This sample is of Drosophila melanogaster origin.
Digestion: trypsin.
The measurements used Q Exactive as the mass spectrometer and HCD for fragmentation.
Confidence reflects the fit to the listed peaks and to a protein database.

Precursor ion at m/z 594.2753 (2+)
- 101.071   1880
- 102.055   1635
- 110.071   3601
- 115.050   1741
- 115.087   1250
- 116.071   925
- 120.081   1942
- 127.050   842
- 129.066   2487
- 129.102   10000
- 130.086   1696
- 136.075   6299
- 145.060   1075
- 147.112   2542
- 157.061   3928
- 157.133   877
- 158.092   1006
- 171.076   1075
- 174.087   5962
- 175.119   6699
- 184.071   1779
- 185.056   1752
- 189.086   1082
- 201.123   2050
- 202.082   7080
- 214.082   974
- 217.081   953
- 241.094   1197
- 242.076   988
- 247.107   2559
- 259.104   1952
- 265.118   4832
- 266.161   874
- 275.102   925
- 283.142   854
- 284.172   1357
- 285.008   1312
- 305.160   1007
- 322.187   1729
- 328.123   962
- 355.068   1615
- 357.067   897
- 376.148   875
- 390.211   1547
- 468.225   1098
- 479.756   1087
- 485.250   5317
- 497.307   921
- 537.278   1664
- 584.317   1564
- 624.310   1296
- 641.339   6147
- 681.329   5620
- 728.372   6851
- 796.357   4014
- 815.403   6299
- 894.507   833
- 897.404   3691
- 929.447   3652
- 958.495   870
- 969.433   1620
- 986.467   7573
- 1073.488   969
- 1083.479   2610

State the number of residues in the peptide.
Residue count: 11.

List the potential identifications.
{"NSGNSSGVYFR": 0.99}

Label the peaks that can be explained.
120.08 is immonium F, 127.05 is internal SG-H2O, 136.08 is immonium Y, 145.06 is internal SG, 158.09 is y1-NH3, 174.09 is a2, 175.12 is y1, 184.07 is b2-H2O, 185.06 is b2-NH3, 202.08 is b2, 241.09 is b3-H2O, 242.08 is b3-NH3, 259.10 is b3, 305.16 is y2-NH3, 322.19 is y2, 468.23 is y3-NH3, 485.25 is y3, 584.32 is y4, 624.31 is y5-NH3, 641.34 is y5, 728.37 is y6, 815.40 is y7, 929.45 is y8, 969.43 is y9-NH3, 986.47 is y9

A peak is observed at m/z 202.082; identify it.
mz=202.082; ion=b2; description=the first 2 residues (NS), charge 1+

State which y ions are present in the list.
y1, y2, y3, y4, y5, y6, y7, y8 and y9.

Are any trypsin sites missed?
No.

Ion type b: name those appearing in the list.
b2 and b3.